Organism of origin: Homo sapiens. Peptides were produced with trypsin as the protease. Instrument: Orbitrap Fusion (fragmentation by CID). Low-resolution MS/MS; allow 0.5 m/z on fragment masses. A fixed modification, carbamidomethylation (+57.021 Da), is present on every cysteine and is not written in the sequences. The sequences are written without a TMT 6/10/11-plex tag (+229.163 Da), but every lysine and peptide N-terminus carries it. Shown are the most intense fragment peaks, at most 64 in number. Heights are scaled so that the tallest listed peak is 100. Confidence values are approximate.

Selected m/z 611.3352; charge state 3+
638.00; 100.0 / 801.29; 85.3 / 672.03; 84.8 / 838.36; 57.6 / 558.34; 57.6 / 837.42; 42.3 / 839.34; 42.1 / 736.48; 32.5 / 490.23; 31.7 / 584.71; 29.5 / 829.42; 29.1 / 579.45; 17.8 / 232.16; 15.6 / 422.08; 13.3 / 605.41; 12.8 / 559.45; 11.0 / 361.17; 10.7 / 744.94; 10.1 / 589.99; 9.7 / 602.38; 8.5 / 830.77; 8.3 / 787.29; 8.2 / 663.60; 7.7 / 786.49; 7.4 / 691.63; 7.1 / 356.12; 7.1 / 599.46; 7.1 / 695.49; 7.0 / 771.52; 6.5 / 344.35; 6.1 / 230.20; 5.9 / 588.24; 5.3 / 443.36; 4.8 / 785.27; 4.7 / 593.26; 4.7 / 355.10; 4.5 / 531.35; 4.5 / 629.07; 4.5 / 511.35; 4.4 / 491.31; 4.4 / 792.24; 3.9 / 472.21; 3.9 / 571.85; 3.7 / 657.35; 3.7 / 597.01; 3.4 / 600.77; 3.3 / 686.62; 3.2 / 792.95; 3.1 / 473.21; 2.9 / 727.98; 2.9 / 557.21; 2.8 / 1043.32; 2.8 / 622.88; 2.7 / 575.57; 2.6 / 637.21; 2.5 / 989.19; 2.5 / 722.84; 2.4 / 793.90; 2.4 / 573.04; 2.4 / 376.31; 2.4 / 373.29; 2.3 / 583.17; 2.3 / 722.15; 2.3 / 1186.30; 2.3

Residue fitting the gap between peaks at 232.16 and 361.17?
The distance between the peaks is 129.01, which fits the residue mass of glutamate (E), 129.04.

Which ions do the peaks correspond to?
232.16 y2+, 361.17 y3+, 490.23 y4+, 531.35 y7++, 638.00 y9++, 695.49 y10++, 744.94 y11++, 344.35 b1+, 443.36 b2+, 558.34 b3+, 657.35 b4+, 771.52 b5+, 672.03 b8++, 736.48 b9++, 801.29 b10++, 829.42 b11++, 472.21 y4-H2O+, 579.45 y8-H2O++, 491.31 y4+ iso1, 559.45 b3+ iso1

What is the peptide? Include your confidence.
NVDVNVKDEEGR (prob. 99%)

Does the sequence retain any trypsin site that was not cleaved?
Missed cleavage count: 1; located after K7.

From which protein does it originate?
Acyl-CoA-binding domain-containing protein 6 (ACBD6, Q9BR61), residues 182 to 193.

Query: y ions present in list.
y2, y3, y4, y7, y9, y10 and y11.